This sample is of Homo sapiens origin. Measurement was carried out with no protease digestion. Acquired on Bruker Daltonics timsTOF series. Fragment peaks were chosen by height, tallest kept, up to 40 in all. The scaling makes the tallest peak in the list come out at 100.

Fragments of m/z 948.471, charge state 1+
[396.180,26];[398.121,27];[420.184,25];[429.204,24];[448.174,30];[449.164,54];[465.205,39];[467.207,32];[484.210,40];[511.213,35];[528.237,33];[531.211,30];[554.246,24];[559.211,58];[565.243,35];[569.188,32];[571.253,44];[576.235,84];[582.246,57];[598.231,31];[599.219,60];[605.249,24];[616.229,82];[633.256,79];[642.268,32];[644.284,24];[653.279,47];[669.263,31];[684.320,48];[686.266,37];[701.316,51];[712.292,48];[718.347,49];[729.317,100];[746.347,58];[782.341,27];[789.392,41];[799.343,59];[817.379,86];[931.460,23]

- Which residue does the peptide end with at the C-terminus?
  Leucine or isoleucine, symbol L/I.

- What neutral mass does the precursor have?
  Computed: 947.464 Da. Method: (m/z − 1.00728) × 1.

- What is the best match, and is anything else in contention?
  FADNQGLAL 0.99

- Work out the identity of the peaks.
  420.184: a(4), 448.174: b(4), 559.211: b(5)-NH3, 576.235: b(5), 616.229: b(6)-NH3, 633.256: b(6), 718.347: a(7), 729.317: b(7)-NH3, 746.347: b(7), 789.392: a(8), 799.343: b(8)-H2O, 817.379: b(8), 931.460: p-NH3

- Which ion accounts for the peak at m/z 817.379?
  The m/z 817.379 peak is b(8), meaning the first 8 residues (FADNQGLA), charge 1+.

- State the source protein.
  Protein phosphatase 1 regulatory subunit 3B (PPP1R3B, Q86XI6), residues 65 to 73.